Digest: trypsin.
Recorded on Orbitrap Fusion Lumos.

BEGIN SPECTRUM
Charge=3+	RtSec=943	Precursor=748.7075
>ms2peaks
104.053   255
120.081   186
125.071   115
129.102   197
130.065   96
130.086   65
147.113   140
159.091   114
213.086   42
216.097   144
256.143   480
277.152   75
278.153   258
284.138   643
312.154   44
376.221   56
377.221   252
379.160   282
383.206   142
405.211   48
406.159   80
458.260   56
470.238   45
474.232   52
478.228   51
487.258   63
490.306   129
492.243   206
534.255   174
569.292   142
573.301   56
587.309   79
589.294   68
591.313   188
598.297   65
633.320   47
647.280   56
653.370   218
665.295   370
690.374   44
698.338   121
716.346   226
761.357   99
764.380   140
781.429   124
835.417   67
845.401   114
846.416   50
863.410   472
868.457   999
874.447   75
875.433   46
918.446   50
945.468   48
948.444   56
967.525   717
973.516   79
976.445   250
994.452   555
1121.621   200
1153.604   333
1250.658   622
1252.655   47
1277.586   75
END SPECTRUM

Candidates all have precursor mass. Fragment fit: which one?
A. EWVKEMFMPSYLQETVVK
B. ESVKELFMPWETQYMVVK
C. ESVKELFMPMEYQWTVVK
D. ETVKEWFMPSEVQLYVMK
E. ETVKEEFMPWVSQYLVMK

E, i.e. ETVKEEFMPWVSQYLVMK. The counts of b and y ions that match are 1 for A, 2 for B, 1 for C, 7 for D and 16 for E.

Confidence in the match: 99%
Assignments: {"147.113": "y1", "278.153": "y2", "377.221": "y3", "490.306": "y4", "653.370": "y5", "781.429": "y6", "868.457": "y7", "967.525": "y8", "1153.604": "y9", "1250.658": "y10", "458.260": "b4", "587.309": "b5", "716.346": "b6", "863.410": "b7", "994.452": "b8", "1277.586": "b10", "129.102": "y1-H2O", "130.086": "y1-NH3", "213.086": "b2-H2O", "312.154": "b3-H2O", "569.292": "b5-H2O", "698.338": "b6-H2O", "845.401": "b7-H2O", "976.445": "b8-H2O", "835.417": "a7", "216.097": "internal-SQ", "256.143": "internal-PW-CO", "277.152": "internal-YL", "284.138": "internal-PW", "376.221": "internal-YLV", "379.160": "internal-SQY", "383.206": "internal-PWV", "405.211": "internal-QYL", "406.159": "internal-EEF", "470.238": "internal-PWVS", "478.228": "internal-VSQY", "492.243": "internal-SQYL", "534.255": "internal-KEEF", "598.297": "internal-PWVSQ", "761.357": "internal-PWVSQY", "104.053": "immonium M", "120.081": "immonium F", "159.091": "immonium W"}